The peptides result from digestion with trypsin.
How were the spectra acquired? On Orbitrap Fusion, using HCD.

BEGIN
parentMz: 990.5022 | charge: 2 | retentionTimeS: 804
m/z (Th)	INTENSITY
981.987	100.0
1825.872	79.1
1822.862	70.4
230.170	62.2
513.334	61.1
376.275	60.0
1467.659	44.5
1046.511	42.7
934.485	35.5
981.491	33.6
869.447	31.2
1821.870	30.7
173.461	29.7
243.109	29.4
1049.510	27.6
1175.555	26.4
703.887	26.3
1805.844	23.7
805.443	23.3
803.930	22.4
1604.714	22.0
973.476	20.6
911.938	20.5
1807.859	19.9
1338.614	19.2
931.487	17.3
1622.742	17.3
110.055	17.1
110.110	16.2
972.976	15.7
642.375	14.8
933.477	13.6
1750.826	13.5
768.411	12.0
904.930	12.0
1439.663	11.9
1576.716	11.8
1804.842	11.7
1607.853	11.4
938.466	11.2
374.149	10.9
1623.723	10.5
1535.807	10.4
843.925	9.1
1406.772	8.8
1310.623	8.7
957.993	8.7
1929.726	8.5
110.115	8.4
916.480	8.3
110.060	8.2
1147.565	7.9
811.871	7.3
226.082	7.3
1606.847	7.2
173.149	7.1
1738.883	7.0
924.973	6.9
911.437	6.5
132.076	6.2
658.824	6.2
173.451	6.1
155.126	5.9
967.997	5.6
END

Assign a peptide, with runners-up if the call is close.
NQMAEK[TMT6plex]DEYEHK[TMT6plex]
Estimated probability: 99%

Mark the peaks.
y1	376.275
y2	513.334
y3	642.375
y4	805.443
y5	934.485
y6	1049.510
y7	1406.772
y7^2	703.887
y8	1535.807
y8^2	768.411
y9	1606.847
y9^2	803.930
y10^2	869.447
y11^2	933.477
b2	243.109
b3	374.149
b6	931.487
b7	1046.511
b8	1175.555
b9	1338.614
b10	1467.659
b11	1604.714
y5-H2O	916.480
b2-NH3	226.082
a8	1147.565
a9	1310.623
a10	1439.663
a11	1576.716
precursor-H2O^2	981.491
precursor-NH3^2	981.987
intact tag	230.170
y9 13C	1607.853

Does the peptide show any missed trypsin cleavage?
Missed sites: 1, after K6.